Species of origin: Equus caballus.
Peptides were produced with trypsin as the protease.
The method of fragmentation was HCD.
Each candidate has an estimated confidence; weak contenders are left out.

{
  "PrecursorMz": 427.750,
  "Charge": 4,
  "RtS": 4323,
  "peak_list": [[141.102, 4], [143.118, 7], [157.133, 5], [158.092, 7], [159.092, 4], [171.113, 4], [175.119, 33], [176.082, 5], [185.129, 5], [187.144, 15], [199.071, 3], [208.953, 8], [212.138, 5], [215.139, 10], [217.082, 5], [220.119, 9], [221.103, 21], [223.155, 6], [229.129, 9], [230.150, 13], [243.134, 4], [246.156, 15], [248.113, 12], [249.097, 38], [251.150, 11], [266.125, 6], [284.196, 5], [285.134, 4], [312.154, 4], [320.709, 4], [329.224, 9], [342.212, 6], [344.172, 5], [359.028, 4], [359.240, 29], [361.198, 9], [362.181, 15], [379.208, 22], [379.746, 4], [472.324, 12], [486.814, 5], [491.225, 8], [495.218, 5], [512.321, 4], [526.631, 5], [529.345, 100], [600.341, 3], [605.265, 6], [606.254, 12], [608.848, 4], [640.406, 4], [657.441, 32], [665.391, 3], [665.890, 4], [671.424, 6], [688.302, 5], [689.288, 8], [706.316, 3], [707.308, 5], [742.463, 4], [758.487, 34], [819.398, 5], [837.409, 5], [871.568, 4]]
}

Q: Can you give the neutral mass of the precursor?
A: Multiplying (m/z − 1.00728) by 4 gives a neutral mass of 1706.971 Da.

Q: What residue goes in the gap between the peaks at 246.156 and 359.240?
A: The spacing comes out at 113.084. That corresponds to leucine or isoleucine (L/I), residue mass 113.084.

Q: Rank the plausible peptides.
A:
  LQHLEDTLTKGILAR	near certain, 99%

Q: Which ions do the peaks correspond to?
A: [(143.12, "int. GI-CO"), (157.13, "int. LA-CO"), (158.09, "y(1)-NH3"), (171.11, "int. GI"), (175.12, "y(1)"), (185.13, "int. LA"), (187.14, "int. TL-CO"), (199.07, "int. DT-H2O"), (212.14, "int. TK-H2O"), (215.14, "int. TL"), (217.08, "int. DT"), (223.16, "int. HL-CO"), (229.13, "y(2)-NH3"), (230.15, "int. TK"), (243.13, "int. LE"), (246.16, "y(2)"), (251.15, "int. HL"), (266.13, "int. QH"), (284.20, "int. GIL"), (320.71, "y(6)-NH3^2+"), (329.22, "y(6)^2+"), (342.21, "y(3)-NH3"), (359.24, "y(3)"), (361.20, "b(3)-H2O"), (362.18, "b(3)-NH3"), (379.21, "b(3)"), (379.75, "y(7)^2+"), (472.32, "y(4)"), (486.81, "y(9)^2+"), (495.22, "int. HLED"), (512.32, "y(5)-NH3"), (529.35, "y(5)"), (608.85, "y(11)^2+"), (657.44, "y(6)"), (665.39, "y(12)^2+"), (665.89, "y(12)^2+ 13C"), (758.49, "y(7)"), (819.40, "b(7)-H2O"), (837.41, "b(7)"), (871.57, "y(8)")]